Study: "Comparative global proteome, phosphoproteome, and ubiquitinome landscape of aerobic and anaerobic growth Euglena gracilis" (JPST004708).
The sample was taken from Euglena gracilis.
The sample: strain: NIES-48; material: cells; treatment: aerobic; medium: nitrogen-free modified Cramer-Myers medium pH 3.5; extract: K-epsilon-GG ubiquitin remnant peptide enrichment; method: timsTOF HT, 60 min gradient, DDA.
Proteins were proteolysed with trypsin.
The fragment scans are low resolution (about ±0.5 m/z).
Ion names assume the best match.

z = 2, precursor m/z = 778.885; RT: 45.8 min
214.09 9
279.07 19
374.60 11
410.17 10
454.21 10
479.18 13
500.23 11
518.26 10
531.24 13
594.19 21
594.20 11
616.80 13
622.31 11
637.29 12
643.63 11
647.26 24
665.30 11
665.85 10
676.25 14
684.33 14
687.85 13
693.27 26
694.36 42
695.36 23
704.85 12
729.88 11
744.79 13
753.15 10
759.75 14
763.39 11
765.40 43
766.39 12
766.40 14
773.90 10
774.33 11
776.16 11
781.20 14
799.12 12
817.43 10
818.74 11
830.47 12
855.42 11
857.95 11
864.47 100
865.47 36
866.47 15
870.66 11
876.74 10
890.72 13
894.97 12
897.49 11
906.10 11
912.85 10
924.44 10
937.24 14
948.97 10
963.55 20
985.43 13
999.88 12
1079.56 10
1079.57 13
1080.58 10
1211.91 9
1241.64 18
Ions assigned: y6 (694.36) | y7 (765.40) | y8 (864.47) | y9 (963.55) | y11 (1241.64) | b3 (479.18) | b4 (594.19) | b5 (693.27) | b6-H2O (774.33) | a5 (665.30) | y6 iso1 (695.36) | y7 iso1 (766.39) | y8 iso1 (865.47)
Leading candidate: EWYDVVAPTTFTK [99%]
Chemical formula: C74H105N15O22; Calculated mass: 1555.7559 Da; Matched intensity: 38%; Protein: Small ribosomal subunit protein eS1 (A0A7L5NWN2); Residues: 26-38; Order not shown by the fragments: E1-W2, P8-K13